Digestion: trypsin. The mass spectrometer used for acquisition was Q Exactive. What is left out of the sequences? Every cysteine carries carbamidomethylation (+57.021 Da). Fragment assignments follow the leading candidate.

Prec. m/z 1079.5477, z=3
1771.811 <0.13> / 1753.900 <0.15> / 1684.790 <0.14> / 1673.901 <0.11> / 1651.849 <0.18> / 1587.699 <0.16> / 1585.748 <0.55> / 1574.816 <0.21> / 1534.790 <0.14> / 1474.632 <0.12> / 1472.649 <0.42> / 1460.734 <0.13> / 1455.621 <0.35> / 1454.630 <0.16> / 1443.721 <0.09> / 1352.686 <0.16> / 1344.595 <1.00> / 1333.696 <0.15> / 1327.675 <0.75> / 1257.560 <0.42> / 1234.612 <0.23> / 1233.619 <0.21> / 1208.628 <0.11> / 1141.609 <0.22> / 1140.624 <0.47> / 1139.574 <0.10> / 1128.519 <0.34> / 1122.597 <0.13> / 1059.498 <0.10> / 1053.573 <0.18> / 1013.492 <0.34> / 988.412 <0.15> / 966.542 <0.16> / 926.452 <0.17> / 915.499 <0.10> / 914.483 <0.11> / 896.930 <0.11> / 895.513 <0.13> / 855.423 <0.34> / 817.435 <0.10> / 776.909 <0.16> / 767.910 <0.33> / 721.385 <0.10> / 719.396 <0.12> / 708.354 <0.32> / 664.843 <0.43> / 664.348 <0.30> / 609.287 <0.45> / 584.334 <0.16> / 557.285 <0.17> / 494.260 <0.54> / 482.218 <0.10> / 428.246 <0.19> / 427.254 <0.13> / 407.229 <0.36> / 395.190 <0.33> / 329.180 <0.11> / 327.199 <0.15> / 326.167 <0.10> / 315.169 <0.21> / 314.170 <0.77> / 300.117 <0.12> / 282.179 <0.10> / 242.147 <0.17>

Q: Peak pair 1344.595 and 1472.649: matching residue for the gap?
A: The difference is 128.054, which corresponds to glutamine (Q), residue mass 128.059.

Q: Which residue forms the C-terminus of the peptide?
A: That is lysine (K).

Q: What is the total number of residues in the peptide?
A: Its length is 30 residues.

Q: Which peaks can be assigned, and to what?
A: [(407.229, "y(3) +PYK"), (494.260, "y(4) +S"), (609.287, "y(5) +D"), (708.354, "y(6) +V"), (855.423, "y(7) +F"), (926.452, "y(8) +A"), (1013.492, "y(9) +S"), (1128.519, "y(10) +D"), (1257.560, "y(11) +E"), (1344.595, "y(12) +S"), (1472.649, "y(13) +Q"), (1585.748, "y(14) +L"), (1684.790, "y(15) +V"), (1771.811, "y(16) +S"), (327.199, "b(3) +VNI"), (428.246, "b(4) +T"), (557.285, "b(5) +E"), (895.513, "b(8) +KPI"), (1053.573, "b(10) +AS"), (1140.624, "b(11) +S"), (1352.686, "b(13) +PD"), (776.909, "b(15) 2+ +LS"), (1454.630, "y(13)-H2O"), (1455.621, "y(13)-NH3"), (1122.597, "b(11)-H2O"), (1534.790, "b(15)-H2O"), (767.910, "b(15)-H2O 2+"), (817.435, "b(16)-H2O 2+"), (242.147, "LQ internal"), (282.179, "PIA internal"), (300.117, "SPD internal"), (329.180, "NIT internal")]

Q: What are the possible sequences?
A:
1. VNITEKPIASSPDLSVLQSEDSAFVDSPYK (confidence 99%)

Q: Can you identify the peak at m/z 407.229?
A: m/z 407.229 is labelled y(3), which refers to the last 3 residues (PYK), charge 1+.

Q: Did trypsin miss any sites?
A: There are none.

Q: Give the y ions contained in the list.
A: y3, y4, y5, y6, y7, y8, y9, y10, y11, y12, y13, y14, y15 and y16.

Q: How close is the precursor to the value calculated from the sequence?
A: The theoretical m/z is 1079.5451, which gives an error of +2.4 ppm.